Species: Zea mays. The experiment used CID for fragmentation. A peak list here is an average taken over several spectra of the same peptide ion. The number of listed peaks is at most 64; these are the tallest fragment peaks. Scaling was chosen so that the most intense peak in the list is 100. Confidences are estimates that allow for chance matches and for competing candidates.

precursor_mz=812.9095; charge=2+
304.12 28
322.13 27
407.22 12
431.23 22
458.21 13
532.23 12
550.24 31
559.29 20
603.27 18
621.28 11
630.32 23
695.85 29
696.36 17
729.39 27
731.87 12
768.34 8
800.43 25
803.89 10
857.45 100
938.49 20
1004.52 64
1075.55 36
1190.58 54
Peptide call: YASIDAFGAVAQHFK
Conf.: very high, 99%
Alternatives: none found
Elemental formula: C76H109N19O21; Calculated mass: 1623.8045 Da; Bonds covered: 11 of 14
Fragment assignments: 304.12 -> b3-H2O | 322.13 -> b3 | 431.23 -> y3 | 532.23 -> b5-H2O | 550.24 -> b5 | 559.29 -> y4 | 603.27 -> b6-H2O | 621.28 -> b6 | 630.32 -> y5 | 695.85 -> y13^2+ | 696.36 -> y13^2+ iso1 | 729.39 -> y6 | 768.34 -> b7 | 800.43 -> y7 | 803.89 -> p-H2O^2+ | 857.45 -> y8 | 1004.52 -> y9 | 1075.55 -> y10 | 1190.58 -> y11